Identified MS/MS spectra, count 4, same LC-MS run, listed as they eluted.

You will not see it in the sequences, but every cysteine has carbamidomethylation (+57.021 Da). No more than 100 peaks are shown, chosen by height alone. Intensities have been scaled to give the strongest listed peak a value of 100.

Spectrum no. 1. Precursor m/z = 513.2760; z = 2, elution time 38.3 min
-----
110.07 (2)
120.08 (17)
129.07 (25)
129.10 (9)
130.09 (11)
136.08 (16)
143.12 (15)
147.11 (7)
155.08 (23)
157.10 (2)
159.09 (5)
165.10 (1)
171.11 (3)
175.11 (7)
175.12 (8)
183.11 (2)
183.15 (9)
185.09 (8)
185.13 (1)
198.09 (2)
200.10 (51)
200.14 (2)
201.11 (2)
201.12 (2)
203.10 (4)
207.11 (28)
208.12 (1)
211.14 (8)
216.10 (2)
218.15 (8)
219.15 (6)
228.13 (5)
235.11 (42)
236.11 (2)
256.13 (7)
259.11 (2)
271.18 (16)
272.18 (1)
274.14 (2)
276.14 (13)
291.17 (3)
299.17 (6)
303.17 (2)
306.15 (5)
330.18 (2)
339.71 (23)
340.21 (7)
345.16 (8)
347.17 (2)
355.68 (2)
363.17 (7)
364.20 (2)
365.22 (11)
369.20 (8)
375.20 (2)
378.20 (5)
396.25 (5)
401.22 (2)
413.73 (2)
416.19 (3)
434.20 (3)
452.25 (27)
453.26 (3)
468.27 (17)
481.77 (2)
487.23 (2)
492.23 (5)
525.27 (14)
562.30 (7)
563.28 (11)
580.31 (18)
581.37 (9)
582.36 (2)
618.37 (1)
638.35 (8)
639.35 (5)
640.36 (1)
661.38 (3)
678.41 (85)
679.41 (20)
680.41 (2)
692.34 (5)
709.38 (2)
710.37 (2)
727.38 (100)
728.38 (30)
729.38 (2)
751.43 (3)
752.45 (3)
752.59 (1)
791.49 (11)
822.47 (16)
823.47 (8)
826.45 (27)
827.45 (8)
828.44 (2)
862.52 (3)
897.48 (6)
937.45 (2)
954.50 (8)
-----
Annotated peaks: 120.08 imm. F, 129.07 b2+, 129.10 y1-H2O+, 130.09 y1-NH3+, 147.11 y1+, 200.10 b3+, 200.14 y2-H2O+, 201.11 b3+ iso1, 201.12 y2-NH3+, 218.15 y2+, 228.13 int(GAV), 271.18 a4+, 272.18 a4+ iso1, 299.17 b4+, 306.15 int(SFA), 345.16 int(FQS-H2O), 355.68 y6-NH3++, 363.17 int(FQS), 364.20 y6++, 365.22 y3+, 375.20 int(VFQ), 413.73 y7++, 434.20 int(QSFA), 452.25 y4+, 453.26 y4+ iso1, 562.30 y5-H2O+, 563.28 y5-NH3+, 580.31 y5+, 709.38 y6-H2O+, 727.38 y6+, 728.38 y6+ iso1, 729.38 y6+ iso2, 826.45 y7+, 827.45 y7+ iso1, 897.48 y8+, 954.50 y9+
Candidates:
* AGAVFQSFAK (0.99)

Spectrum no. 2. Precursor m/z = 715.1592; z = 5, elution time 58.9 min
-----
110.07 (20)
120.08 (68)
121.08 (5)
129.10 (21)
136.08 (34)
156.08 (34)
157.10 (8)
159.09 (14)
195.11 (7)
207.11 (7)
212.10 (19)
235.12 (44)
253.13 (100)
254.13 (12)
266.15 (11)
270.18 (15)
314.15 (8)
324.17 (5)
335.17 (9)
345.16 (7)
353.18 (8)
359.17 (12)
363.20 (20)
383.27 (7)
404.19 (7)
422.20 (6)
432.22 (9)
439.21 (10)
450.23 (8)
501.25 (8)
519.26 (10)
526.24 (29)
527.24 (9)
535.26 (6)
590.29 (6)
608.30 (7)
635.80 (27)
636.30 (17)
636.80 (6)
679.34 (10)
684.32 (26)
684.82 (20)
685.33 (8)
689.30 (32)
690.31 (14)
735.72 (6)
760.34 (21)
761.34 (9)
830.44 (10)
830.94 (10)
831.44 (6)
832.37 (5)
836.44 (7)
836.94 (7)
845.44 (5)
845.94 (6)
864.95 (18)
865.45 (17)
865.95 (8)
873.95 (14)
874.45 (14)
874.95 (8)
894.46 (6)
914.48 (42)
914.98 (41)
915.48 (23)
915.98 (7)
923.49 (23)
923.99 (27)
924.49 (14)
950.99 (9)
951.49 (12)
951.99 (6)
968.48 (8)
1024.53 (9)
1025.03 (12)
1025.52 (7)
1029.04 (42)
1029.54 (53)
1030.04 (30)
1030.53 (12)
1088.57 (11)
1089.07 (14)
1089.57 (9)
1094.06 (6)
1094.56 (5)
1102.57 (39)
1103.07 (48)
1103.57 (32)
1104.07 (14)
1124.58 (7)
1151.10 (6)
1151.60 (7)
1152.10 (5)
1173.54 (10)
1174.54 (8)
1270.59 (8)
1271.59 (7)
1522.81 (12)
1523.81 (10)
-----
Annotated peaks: 110.07 imm. H, 120.08 imm. F, 121.08 imm. F iso1, 129.10 a2+, 136.08 imm. Y, 156.08 y1+, 157.10 b2+, 159.09 imm. W, 195.11 int(PP), 212.10 int(PN), 235.12 y2-H2O+, 253.13 y2+, 254.13 y2+ iso1, 266.15 int(PPA), 270.18 b3+, 324.17 int(VHS), 345.16 y5++, 353.18 int(PPAS), 359.17 int(PNF), 363.20 int(PPPA), 383.27 b4+, 439.21 y3+, 450.23 int(PPPAS), 526.24 y4+, 527.24 y4+ iso1, 635.80 y12++, 636.30 y12++ iso1, 636.80 y12++ iso2, 684.32 y13++, 684.82 y13++ iso1, 685.33 y13++ iso2, 689.30 y5+, 690.31 y5+ iso1, 760.34 y6+, 761.34 y6+ iso1, 830.44 b15++, 830.94 b15++ iso1, 831.44 b15++ iso2, 864.95 b16-H2O++, 865.45 b16-H2O++ iso1, 865.95 b16-H2O++ iso2, 873.95 b16++, 874.45 b16++ iso1, 874.95 b16++ iso2, 914.48 b17-H2O++, 914.98 b17-H2O++ iso1, 915.48 b17-H2O++ iso2, 915.98 b17-H2O++ iso3, 923.49 b17++, 923.99 b17++ iso1, 924.49 b17++ iso2, 1029.04 b19++, 1029.54 b19++ iso1, 1030.04 b19++ iso2, 1030.53 b19++ iso3, 1094.06 b20-NH3++, 1094.56 b20-NH3++ iso1, 1102.57 b20++, 1103.07 b20++ iso1, 1103.57 b20++ iso2, 1104.07 b20++ iso3, 1124.58 b11+, 1151.10 b21++, 1151.60 b21++ iso1, 1152.10 b21++ iso2, 1173.54 y11+, 1174.54 y11+ iso1, 1270.59 y12+, 1271.59 y12+ iso1, 1522.81 b14+, 1523.81 b14+ iso1
Candidates:
* GVLLLDHDGGFWLVHSVPNFPPPASSAAYSWPH isolated at M+1 (0.90)

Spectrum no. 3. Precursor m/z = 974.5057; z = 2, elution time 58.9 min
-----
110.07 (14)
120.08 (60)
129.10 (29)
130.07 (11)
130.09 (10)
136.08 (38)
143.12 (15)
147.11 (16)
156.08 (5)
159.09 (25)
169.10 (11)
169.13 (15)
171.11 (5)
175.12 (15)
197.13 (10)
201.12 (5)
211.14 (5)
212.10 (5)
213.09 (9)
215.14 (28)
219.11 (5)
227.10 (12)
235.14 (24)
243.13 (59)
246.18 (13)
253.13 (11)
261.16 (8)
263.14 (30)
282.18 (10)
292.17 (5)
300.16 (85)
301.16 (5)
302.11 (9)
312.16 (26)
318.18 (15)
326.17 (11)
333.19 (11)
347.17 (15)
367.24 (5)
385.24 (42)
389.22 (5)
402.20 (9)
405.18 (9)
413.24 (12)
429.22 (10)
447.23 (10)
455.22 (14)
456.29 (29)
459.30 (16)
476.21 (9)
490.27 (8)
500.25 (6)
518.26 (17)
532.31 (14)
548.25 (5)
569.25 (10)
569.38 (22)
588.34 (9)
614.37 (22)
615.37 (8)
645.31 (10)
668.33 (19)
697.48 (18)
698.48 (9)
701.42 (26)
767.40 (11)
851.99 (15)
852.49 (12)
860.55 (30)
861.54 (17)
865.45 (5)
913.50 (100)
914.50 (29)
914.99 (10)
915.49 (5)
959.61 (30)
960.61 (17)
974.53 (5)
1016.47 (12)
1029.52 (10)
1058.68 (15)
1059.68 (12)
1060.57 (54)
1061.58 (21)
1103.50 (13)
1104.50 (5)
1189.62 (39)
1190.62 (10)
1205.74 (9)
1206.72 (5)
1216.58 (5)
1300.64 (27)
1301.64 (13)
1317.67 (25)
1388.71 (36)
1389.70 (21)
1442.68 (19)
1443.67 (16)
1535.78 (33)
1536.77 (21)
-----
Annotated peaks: 120.08 imm. F, 129.10 y1-H2O+, 130.09 y1-NH3+, 143.12 int(GI-CO), 147.11 y1+, 171.11 int(GI), 213.09 int(PD), 215.14 a2+, 219.11 int(FA), 243.13 b2+, 246.18 y2+, 261.16 int(IF), 300.16 b3+, 301.16 b3+ iso1, 318.18 int(GIF), 326.17 int(PDL), 347.17 int(FAQ), 385.24 a4+, 389.22 int(GIFA), 405.18 int(QEF), 413.24 b4+, 447.23 int(EGIF), 455.22 int(PDLE), 459.30 y4+, 476.21 int(FAQE), 569.25 int(PDLEN), 588.34 y5+, 668.33 int(PDLENV), 701.42 y6+, 913.50 y8+, 914.50 y8+ iso1, 1060.57 y9+, 1061.58 y9+ iso1, 1189.62 y10+, 1190.62 y10+ iso1, 1300.64 y11-NH3+, 1301.64 y11-NH3+ iso1, 1317.67 y11+, 1388.71 y12+, 1389.70 y12+ iso1, 1535.78 y13+, 1536.77 y13+ iso1
Candidates:
* LEGIFAQEFPDLENVVK (0.99)

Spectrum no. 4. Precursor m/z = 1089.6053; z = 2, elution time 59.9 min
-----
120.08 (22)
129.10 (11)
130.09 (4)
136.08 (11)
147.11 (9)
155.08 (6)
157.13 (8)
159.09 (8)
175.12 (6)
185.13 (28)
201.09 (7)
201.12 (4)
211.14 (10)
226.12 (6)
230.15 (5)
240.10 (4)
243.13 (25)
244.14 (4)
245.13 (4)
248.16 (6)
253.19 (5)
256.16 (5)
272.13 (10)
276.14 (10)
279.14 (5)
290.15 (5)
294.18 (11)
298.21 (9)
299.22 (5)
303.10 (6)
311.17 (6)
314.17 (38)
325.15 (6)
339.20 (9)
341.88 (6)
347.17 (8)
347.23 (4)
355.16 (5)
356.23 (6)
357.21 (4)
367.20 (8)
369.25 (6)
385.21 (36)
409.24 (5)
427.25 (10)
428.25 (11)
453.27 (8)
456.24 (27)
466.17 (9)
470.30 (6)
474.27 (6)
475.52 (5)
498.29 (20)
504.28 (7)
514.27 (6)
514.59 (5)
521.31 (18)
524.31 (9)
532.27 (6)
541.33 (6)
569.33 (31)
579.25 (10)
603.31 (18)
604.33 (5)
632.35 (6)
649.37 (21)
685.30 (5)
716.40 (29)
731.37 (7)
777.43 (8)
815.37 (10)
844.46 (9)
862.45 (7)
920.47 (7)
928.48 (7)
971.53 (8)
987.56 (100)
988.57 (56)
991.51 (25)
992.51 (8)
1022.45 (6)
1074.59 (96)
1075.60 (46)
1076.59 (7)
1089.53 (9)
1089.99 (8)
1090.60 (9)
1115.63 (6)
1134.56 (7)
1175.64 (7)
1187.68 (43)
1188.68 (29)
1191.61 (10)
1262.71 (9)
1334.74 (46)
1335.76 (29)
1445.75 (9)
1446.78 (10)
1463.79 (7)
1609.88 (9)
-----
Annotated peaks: 120.08 imm. F, 129.10 y1-H2O+, 130.09 y1-NH3+, 147.11 y1+, 157.13 a2+, 185.13 b2+, 201.09 int(EA), 201.12 int(LS), 211.14 int(PL), 243.13 int(LE), 244.14 int(LE) iso1, 272.13 int(EAA), 276.14 int(FQ), 290.15 int(AAF), 294.18 y2+, 298.21 b3+, 314.17 int(LEA), 339.20 int(PLQ), 385.21 int(LEAA), 409.24 b4-H2O+, 427.25 b4+, 470.30 a5+, 498.29 b5+, 504.28 y4-NH3+, 521.31 y4+, 569.33 b6+, 632.35 y5-NH3+, 649.37 y5+, 716.40 b7+, 777.43 y6+, 844.46 b8+, 987.56 y8+, 988.57 y8+ iso1, 1074.59 y9+, 1075.60 y9+ iso1, 1187.68 y10+, 1188.68 y10+ iso1, 1334.74 y11+, 1335.76 y11+ iso1, 1609.88 y13+
Candidates:
* AILEAAFQFLSPLQQNLFK (0.99)

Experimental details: In terms of species, the sample is from Homo sapiens. For these spectra the fragmentation method was HCD.